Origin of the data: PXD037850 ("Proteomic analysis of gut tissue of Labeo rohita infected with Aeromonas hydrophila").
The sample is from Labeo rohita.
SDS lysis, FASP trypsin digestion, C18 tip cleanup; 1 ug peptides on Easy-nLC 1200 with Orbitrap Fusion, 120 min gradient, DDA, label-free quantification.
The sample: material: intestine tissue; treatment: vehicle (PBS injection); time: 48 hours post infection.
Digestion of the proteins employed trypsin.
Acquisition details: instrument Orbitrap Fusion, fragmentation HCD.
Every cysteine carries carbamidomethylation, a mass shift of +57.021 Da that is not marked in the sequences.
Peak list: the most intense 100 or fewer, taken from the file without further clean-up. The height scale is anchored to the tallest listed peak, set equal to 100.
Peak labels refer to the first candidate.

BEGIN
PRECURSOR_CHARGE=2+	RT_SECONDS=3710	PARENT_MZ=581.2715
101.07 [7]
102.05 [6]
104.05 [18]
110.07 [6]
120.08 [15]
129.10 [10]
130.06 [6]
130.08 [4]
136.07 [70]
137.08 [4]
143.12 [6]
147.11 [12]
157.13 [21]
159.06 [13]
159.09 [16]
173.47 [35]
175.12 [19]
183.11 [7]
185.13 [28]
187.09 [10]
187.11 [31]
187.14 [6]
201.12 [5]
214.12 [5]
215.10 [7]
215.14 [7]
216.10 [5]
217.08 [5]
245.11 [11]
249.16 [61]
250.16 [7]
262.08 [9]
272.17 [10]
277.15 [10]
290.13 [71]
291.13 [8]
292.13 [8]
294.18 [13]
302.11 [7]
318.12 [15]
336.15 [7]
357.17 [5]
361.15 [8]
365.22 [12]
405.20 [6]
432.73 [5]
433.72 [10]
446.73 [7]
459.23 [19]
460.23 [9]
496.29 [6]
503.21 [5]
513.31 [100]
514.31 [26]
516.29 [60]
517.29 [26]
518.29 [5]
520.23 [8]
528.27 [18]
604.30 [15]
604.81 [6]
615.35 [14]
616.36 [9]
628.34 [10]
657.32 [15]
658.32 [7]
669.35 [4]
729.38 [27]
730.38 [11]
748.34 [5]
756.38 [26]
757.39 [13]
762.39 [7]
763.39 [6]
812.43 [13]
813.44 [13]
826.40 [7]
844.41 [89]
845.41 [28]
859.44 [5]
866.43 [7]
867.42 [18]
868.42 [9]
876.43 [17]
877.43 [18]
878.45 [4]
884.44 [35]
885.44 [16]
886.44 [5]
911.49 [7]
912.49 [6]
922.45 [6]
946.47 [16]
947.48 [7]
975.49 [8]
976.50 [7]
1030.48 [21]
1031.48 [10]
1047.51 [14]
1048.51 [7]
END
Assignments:
mz,ion
175.12,y1 +R
513.31,y4 +PLQ
729.38,y6 +TD
844.41,y7 +D
1030.48,y8 +W
318.12,b2 +MW
496.29,y4-NH3
826.40,y7-H2O
290.13,a2
101.07,imm Q
104.05,imm M
159.09,imm W
291.13,a2 iso1
514.31,y4 iso1
730.38,y6 iso1
845.41,y7 iso1
1031.48,y8 iso1
Best hit: MWDTDPLQR (high, 99%)
Modified residues: none
Calculated mass: 1160.5284 Da
Intensity explained: 31%
Cleavages seen: 5 of 8
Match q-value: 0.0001
Measured neutral mass: 1160.528 Da
Order taken from the database: T4-D5, P6-Q8